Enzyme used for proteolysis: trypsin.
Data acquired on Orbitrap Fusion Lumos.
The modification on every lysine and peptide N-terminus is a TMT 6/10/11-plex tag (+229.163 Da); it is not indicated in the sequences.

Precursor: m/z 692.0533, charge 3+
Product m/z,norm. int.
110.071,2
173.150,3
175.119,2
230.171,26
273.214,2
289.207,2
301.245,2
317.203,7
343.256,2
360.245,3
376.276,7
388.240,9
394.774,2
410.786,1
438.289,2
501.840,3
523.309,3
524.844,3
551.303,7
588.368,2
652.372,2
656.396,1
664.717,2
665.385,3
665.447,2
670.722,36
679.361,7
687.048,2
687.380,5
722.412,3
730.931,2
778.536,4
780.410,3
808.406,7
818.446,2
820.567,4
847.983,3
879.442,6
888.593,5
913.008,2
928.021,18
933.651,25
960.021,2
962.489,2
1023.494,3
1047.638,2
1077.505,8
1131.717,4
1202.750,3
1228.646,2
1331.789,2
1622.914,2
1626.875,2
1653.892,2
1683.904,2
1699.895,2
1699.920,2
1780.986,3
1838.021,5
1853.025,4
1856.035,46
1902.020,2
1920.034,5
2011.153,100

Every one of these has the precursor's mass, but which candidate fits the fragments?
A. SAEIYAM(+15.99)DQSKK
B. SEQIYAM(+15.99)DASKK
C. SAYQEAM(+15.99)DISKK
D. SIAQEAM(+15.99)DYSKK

SAYQEAM(+15.99)DISKK (C). Matched b and y fragment ions: 5 for A, 5 for B, 11 for C and 4 for D.

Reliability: 99%
Fragment matches: precursor-CH4SO+++ = 670.722, whole tag = 230.171, y4+ = 933.651, b2+ = 388.240, b8-CH4SO+ = 1077.505, y1+ = 376.276, b5+ = 808.406, b4+ = 679.361, b3+ = 551.303, b1+ = 317.203, b6+ = 879.442, y3+ = 820.567, y6-CH4SO+ = 1131.717, a3+ = 523.309, y7-CH4SO+ = 1202.750, y5++ = 524.844, a2+ = 360.245, a5+ = 780.410, a1+ = 289.207, y10-CH4SO+ = 1622.914, y8-CH4SO+ = 1331.789, y3++ = 410.786